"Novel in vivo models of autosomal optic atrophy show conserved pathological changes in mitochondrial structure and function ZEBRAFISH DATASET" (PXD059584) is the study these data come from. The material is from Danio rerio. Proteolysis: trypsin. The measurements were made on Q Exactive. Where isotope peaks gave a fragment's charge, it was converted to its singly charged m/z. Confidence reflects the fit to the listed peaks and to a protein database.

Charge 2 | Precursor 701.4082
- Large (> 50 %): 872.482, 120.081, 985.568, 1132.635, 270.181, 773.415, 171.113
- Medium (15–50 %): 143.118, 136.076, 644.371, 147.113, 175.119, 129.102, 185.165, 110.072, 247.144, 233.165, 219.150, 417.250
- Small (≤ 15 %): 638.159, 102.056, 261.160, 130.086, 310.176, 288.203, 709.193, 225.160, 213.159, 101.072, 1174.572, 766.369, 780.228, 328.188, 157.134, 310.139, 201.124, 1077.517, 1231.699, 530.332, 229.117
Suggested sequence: GIVFLVENELLR - 0.99
Mods: none; Formula: C65H108N16O18; Precursor error: -0.6 ppm; Matched intensity: 75%; Bond coverage: 9 of 11; Taxon: Danio rerio; Observed mass: 1400.802 Da
Fragment annotation: {"b8": 872.482, "imm. F": 120.081, "y8": 985.568, "y9": 1132.635, "b3": 270.181, "y6": 773.415, "b2": 171.113, "a2": 143.118, "y5": 644.371, "y1": 175.119, "int IV-CO": 185.165, "int VF": 247.144, "int FL-CO": 233.165, "int VF-CO": 219.150, "b4": 417.250, "imm. E": 102.056, "int FL": 261.160, "y2": 288.203, "int IV": 213.159, "int VE-CO": 201.124, "y10": 1231.699, "b5": 530.332, "int VE": 229.117}